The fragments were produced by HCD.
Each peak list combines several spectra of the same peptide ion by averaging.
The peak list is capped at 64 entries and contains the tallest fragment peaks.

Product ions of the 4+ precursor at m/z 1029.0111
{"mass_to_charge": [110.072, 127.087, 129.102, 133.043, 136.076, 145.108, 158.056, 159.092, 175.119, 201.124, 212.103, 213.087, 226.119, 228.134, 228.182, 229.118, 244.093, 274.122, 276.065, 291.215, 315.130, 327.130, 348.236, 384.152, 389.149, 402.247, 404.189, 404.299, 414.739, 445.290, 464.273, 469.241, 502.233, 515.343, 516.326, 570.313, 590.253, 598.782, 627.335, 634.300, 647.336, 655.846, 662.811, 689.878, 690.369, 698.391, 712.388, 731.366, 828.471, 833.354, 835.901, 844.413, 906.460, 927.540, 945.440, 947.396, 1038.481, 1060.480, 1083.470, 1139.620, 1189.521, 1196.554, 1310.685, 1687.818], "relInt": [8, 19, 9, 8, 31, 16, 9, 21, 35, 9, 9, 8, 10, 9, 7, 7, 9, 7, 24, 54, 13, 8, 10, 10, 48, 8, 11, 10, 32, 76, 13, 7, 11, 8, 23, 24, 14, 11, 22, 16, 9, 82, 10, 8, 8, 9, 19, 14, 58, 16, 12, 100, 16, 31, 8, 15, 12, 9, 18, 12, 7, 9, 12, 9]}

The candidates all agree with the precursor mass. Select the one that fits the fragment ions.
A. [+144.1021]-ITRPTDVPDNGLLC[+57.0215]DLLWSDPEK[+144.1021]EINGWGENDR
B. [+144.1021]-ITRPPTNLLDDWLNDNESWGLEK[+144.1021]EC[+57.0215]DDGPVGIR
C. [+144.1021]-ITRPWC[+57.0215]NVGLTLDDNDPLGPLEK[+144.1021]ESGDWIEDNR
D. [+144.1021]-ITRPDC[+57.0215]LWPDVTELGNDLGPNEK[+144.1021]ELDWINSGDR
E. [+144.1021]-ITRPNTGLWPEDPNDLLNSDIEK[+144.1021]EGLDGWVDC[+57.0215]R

Answer: A, [+144.1021]-ITRPTDVPDNGLLC[+57.0215]DLLWSDPEK[+144.1021]EINGWGENDR.

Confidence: 0.99
Peak assignments:
133.043  imm. C(cam)
145.108  cleaved tag
159.092  imm. W
175.119  y(1)
201.124  internal DL-CO
213.087  internal PD
228.134  internal IN
229.118  internal DL
244.093  internal EN
274.122  internal LC[+57.0215]
276.065  internal C[+57.0215]D
327.130  internal PDN
384.152  internal PDNG
389.149  internal LC[+57.0215]D
402.247  internal EK[+144.1021]
404.189  y(3)
414.739  b(6)^2+
464.273  b(7)^2+
502.233  internal LLC[+57.0215]D
515.343  b(3)
570.313  b(9)^2+
590.253  y(5)
627.335  b(10)^2+
647.336  b(11)-NH3^2+
655.846  b(11)^2+
712.388  b(12)^2+
731.366  y(11)^2+
828.471  b(6)
833.354  y(7)
835.901  y(13)-NH3^2+
844.413  y(13)^2+
906.460  b(15)^2+
927.540  b(7)
945.440  y(15)^2+
947.396  y(8)
1038.481  y(16)^2+
1060.480  y(9)
1139.620  b(9)
1189.521  y(10)
1310.685  b(11)
1687.818  y(13)